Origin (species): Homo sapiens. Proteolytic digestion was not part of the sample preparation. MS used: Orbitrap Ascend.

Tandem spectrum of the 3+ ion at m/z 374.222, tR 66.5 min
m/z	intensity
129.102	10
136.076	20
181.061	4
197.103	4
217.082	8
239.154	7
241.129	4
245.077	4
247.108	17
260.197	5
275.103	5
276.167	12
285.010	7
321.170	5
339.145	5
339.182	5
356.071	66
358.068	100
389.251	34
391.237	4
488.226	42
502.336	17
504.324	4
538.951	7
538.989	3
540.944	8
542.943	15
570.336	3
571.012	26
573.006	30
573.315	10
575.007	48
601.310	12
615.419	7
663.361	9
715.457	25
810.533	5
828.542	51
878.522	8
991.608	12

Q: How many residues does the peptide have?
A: Number of residues: 9.

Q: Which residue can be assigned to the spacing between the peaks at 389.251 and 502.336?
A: The difference is 113.085, which corresponds to leucine or isoleucine (L/I), residue mass 113.084.

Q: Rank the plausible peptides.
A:
- EYGRILTRL (0.99)

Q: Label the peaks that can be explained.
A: [(828.542, "y7"), (488.226, "b4-H2O"), (389.251, "y3"), (136.076, "imm(Y)"), (502.336, "y4"), (601.310, "b5-H2O"), (991.608, "y8"), (615.419, "y5"), (275.103, "b2-H2O"), (810.533, "y7-H2O")]

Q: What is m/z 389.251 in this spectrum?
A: The identity of the m/z 389.251 peak is y3: the last 3 residues (TRL), charge 1+.

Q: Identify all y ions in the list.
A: y3, y4, y5, y7 and y8.